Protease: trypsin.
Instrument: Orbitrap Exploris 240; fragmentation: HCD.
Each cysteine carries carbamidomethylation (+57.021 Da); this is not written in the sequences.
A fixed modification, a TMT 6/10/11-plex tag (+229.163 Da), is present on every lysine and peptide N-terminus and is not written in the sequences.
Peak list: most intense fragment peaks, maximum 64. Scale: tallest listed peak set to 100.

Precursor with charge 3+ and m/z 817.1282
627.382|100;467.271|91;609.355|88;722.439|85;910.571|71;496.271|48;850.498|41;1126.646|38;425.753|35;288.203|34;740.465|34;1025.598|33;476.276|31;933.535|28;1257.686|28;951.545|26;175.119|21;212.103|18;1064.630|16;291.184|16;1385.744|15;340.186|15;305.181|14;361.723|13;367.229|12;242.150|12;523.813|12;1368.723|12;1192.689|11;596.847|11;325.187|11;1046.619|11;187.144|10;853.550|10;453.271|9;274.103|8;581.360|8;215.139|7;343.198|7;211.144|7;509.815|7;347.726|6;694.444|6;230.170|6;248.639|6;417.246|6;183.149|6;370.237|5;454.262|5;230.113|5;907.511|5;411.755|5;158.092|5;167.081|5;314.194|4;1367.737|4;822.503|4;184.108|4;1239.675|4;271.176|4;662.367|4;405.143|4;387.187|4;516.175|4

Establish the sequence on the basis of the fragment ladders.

The precursor is at m/z 817.1282, its charge is 3+, and its neutral mass is 2448.363 Da.

In the y series, reading runs from the C-terminus and begins at water plus a proton (19.018):
y1 175.119: +156.101 = R
y2 288.203: +113.084 = L/I
y3 417.246: +129.043 = E
y5 627.382: +210.136 = a gap that could be L/I + P
y6 740.465: +113.083 = L/I
y7 853.550: +113.085 = L/I
y8 910.571: +57.021 = G
y9 1025.598: +115.027 = D
y10 1126.646: +101.048 = T
y11 1257.686: +131.040 = M
y12 1385.744: +128.058 = Q
Gap from the last y ion to MH+: 1063.63 = a gap, left open

Reading from the N-terminal end, the b series starts at a proton (1.007):
b1 367.229: +366.222 = H with the terminal +229.16
b2 496.271: +129.042 = E
b3 609.355: +113.084 = L/I
b4 722.439: +113.084 = L/I
b5 850.498: +128.059 = Q
b6 951.545: +101.047 = T
b7 1064.630: +113.085 = L/I
b8 1192.689: +128.059 = Q

From these steps alone: HELLQTLQMTDGLL<210.136>ELR. L is written for L/I.

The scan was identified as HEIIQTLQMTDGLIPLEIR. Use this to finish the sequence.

210.136: PL, 210.137 by calculation
Peptide mass: 2448.361 Da (calculated).

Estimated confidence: near certain
Ion assignments:
  627.382 y5
  467.271 b6-H2O++
  609.355 b3
  722.439 b4
  910.571 y8
  496.271 b2
  850.498 b5
  1126.646 y10
  425.753 b5++
  288.203 y2
  740.465 y6
  1025.598 y9
  476.276 b6++
  933.535 b6-H2O
  1257.686 y11
  951.545 b6
  175.119 y1
  212.103 QT-H2O internal
  1064.630 b7
  1385.744 y12
  340.186 PLE internal
  305.181 b3++
  361.723 b4++
  367.229 b1
  242.150 IQ internal
  523.813 b7-H2O++
  1368.723 y12-NH3
  1192.689 b8
  596.847 b8++
  325.187 IQT-H2O internal
  1046.619 b7-H2O
  187.144 TL-CO internal
  853.550 y7
  453.271 IPLE internal
  274.103 TDG internal
  581.360 a3
  215.139 TL internal
  343.198 IQT internal
  211.144 IP internal
  694.444 a4
  230.170 cleaved tag
  248.639 b2++
  417.246 y3
  183.149 IP-CO internal
  230.113 QT internal
  158.092 y1-NH3
  314.194 y5++
  1367.737 y12-H2O
  822.503 a5
  1239.675 y11-H2O
  271.176 y2-NH3
  662.367 b9++
  405.143 MTDG internal
  387.187 TDGL internal